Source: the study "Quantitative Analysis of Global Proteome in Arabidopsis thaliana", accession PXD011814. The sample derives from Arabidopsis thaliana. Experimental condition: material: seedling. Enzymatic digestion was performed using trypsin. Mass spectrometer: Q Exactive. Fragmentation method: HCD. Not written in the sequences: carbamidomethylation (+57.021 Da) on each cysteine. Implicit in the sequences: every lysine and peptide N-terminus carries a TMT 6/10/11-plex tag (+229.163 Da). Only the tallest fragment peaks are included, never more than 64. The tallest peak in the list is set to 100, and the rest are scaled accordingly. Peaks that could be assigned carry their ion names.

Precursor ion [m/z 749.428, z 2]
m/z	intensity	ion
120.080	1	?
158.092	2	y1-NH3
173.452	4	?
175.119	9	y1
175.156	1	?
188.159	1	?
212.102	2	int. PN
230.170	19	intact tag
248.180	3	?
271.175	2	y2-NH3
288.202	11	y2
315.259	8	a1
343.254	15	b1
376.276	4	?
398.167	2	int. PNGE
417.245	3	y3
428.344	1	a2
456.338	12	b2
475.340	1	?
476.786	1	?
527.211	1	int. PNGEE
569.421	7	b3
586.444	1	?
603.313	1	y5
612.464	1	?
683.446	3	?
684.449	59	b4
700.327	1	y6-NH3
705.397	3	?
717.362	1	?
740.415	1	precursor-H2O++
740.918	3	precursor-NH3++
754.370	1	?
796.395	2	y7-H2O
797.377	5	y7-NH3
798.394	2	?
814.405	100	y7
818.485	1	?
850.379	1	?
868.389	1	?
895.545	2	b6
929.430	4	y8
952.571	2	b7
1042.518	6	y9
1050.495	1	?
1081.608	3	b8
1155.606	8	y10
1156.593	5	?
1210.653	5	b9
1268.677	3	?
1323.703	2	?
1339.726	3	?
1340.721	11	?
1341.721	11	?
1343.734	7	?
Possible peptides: {"LLLDPNGEELR": "99%"}
Elemental formula: C63[13C]4H113N16[15N]O21 | Precursor neutral mass: 1496.841 Da | Order not fixed by the main ion series: P5-N6